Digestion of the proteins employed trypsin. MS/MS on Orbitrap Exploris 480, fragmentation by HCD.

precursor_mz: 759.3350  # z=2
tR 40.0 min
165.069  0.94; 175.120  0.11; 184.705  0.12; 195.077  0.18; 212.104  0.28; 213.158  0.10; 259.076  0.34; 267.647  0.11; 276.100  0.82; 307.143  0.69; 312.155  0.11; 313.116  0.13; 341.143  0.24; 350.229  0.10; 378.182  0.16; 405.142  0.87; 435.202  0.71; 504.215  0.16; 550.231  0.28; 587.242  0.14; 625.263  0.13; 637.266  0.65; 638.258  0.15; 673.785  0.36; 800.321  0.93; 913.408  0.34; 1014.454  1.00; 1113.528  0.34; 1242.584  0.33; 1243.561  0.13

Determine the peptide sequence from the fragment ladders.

Precursor (2+) at m/z 759.3350: neutral mass 1516.655 Da.

y ladder from the C-terminus, baseline water + proton = 19.018:
y2 307.143: +288.125 = a gap that may be C(+57.02) + K (this step gives no order)
y3 378.182: +71.039 = A
y4 435.202: +57.020 = G
y5 550.231: +115.029 = D
y6 637.266: +87.035 = S
y7 800.321: +163.055 = Y
y8 913.408: +113.087 = L/I
y9 1014.454: +101.046 = T
y10 1113.528: +99.074 = V
y11 1242.584: +129.056 = E
MH+ exceeds the last y ion by 275.08, corresponding to a gap that may be M(+15.99) + Q (this step gives no order)

b series, N-terminal residue first, counted from a proton (1.007):
b2 276.100: +275.093 = a gap that may be M(+15.99) + Q (this step gives no order)
b3 405.142: +129.042 = E
b4 504.215: +99.073 = V

Together the steps give <gap 275.093>EVTLYSDGA<gap 288.125>, with each open stretch written as its mass. I and L are not distinguished.

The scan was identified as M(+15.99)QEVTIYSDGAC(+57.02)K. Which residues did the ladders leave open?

- M(+15.99)Q: calculated 275.094, observed 275.093
- C(+57.02)K: calculated 288.126, observed 288.125
Total: 1516.654 Da calculated, 1516.655 Da from the precursor.

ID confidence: confident, 99%
Ion assignments:
* 1014.454 = y9
* 800.321 = y7
* 405.142 = b3
* 276.100 = b2
* 435.202 = y4
* 307.143 = y2
* 637.266 = y6
* 259.076 = b2-NH3
* 913.408 = y8
* 1113.528 = y10
* 1242.584 = y11
* 550.231 = y5
* 212.104 = b2-CH4SO
* 341.143 = b3-CH4SO
* 378.182 = y3
* 504.215 = b4
* 587.242 = b5-H2O